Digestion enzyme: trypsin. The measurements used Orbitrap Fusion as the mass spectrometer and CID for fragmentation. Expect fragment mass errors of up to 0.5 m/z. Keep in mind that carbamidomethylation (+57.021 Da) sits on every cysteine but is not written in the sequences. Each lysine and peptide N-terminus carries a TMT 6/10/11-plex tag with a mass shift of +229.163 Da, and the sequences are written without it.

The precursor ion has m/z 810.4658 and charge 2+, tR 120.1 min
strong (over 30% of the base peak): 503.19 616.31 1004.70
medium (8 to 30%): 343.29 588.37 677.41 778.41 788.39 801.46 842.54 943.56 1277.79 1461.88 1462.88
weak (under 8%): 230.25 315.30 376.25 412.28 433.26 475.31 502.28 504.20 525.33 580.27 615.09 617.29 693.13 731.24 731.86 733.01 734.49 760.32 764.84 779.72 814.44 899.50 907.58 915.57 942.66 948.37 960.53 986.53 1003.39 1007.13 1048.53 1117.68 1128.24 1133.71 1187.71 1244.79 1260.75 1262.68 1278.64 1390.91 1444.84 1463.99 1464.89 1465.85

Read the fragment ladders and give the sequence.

The precursor at m/z 810.4658 with charge 2+ has a neutral mass of 1618.917 Da.

y ladder, starting at 19.018 for water plus a proton, read from the C-terminus:
y1 376.25: +357.23 = K(+229.16)
y2 433.26: +57.01 = G
y4 677.41: +244.15 = maybe D + E, or F + P, or L/I + M, or M(+15.99) + P; order not shown
y5 778.41: +101.00 = T
y6 907.58: +129.17 = E
y7 1004.70: +97.12 = P
y8 1117.68: +112.98 = L/I
y9 1277.79: +160.11 = C(+57.02)
From the end of the y ladder to the whole peptide (MH+): 342.13 = L/I with the terminal +229.16

b ladder as read from the N-terminus, with a proton (1.007) as the base:
b1 343.29: +342.28 = L/I with the terminal +229.16
b2 503.19: +159.90 = C(+57.02)
b3 616.31: +113.12 = L/I
b5 842.54: +226.23 = maybe E + P, or L/I + L/I; order not shown
b6 943.56: +101.02 = T
b8 1187.71: +244.15 = maybe D + E, or F + P, or L/I + M, or M(+15.99) + P; order not shown
From: last b ion; to: whole peptide (MH+ - H2O); difference: 414.20 = maybe G + K(+229.16); order not shown

Reading, N- to C-terminus: LCLPET(244.15 Da)GK (unresolved stretches are given as masses). Each L may be isoleucine.

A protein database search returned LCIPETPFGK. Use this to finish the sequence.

- PF: calculated 244.121, observed 244.15
Whole peptide: calculated 1618.916 Da, measured 1618.917.

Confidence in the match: near certain
Matched peaks: 315.30 a(1) | 343.29 b(1) | 376.25 y(1) | 433.26 y(2) | 475.31 a(2) | 503.19 b(2) | 504.20 b(2) isotope | 588.37 a(3) | 616.31 b(3) | 617.29 b(3) isotope | 677.41 y(4) | 778.41 y(5) | 801.46 prec-H2O^2+ | 842.54 b(5) | 907.58 y(6) | 915.57 a(6) | 943.56 b(6) | 986.53 y(7)-H2O | 1004.70 y(7) | 1117.68 y(8) | 1187.71 b(8) | 1277.79 y(9) | 1278.64 y(9) isotope